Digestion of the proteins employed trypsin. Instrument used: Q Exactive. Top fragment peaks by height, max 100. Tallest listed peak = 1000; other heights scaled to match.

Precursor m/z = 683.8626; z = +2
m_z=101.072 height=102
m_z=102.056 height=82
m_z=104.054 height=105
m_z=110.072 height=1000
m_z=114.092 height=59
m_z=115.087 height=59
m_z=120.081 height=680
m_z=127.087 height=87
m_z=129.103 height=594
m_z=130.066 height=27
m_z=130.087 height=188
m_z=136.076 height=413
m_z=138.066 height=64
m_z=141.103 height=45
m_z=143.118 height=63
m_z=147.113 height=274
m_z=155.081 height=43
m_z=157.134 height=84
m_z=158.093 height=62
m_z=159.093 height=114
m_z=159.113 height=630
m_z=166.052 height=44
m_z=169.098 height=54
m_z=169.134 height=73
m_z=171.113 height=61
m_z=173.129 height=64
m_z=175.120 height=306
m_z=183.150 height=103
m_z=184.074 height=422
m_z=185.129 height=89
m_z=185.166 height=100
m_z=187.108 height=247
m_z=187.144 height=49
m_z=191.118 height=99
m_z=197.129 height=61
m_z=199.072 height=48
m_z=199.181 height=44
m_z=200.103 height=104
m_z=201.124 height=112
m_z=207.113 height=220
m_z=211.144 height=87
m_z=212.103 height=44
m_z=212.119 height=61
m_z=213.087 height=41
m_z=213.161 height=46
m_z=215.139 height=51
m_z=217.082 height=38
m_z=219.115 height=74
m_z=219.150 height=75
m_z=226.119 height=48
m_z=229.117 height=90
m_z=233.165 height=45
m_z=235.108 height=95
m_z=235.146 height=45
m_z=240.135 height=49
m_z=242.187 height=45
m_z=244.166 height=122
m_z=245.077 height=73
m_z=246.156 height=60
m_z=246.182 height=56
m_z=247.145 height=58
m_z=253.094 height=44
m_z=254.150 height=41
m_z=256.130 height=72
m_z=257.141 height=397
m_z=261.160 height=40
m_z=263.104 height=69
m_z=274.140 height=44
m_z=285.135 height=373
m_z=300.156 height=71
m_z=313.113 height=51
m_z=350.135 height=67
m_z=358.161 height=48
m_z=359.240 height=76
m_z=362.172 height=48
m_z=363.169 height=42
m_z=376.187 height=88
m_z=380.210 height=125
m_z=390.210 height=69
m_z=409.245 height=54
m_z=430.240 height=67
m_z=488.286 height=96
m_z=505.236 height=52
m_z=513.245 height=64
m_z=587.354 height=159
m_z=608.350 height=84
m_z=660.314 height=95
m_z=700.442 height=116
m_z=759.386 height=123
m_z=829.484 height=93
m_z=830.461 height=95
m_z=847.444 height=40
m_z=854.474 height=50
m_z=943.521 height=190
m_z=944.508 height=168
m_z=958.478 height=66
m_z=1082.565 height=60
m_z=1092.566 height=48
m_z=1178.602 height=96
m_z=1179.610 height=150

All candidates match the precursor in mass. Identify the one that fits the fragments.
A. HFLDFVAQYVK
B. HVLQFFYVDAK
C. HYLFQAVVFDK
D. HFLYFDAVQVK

It's A: HFLDFVAQYVK.

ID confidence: confident, 99%
Ions assigned: immonium Q at 101.07; immonium H at 110.07; immonium F at 120.08; y1-H2O at 129.10; y1-NH3 at 130.09; immonium Y at 136.08; y1 at 147.11; y2 at 246.18; a2 at 257.14; b2 at 285.14; int(DFV) at 362.17; int(AQY) at 363.17; int(FLD) at 376.19; b3-H2O at 380.21; y3 at 409.25; b4 at 513.25; b5 at 660.31; b6 at 759.39; y7 at 854.47; b8 at 958.48